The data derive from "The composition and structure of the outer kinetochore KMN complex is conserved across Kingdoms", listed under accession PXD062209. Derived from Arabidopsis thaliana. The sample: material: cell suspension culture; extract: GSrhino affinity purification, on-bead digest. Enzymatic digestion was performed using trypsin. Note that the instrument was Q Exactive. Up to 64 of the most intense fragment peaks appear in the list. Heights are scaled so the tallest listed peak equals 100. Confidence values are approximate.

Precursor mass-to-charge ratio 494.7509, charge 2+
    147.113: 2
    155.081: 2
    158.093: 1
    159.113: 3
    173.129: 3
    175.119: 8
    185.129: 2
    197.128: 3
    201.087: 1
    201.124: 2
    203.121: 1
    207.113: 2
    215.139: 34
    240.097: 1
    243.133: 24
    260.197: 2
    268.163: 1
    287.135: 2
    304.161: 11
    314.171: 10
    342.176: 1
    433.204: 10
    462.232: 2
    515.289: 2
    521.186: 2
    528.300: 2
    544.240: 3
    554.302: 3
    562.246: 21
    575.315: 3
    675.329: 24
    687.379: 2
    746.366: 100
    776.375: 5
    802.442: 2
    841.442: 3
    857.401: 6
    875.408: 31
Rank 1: LEALEEER
How sure: 99%
Other possibilities: none
Mods: none; Molecular formula: C41H69N11O17; Monoisotopic mass: 987.4873 Da; Mass error: -0.0 ppm; Explained intensity: 86%; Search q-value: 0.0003
Explained peaks: {"y1": 175.119, "y2": 304.161, "y3": 433.204, "y4": 562.246, "y5": 675.329, "y6": 746.366, "y7": 875.408, "b2": 243.133, "b3": 314.171, "y1-NH3": 158.093, "y2-NH3": 287.135, "y4-H2O": 544.240, "y7-H2O": 857.401, "a2": 215.139, "internal AL": 185.129, "internal EA": 201.087}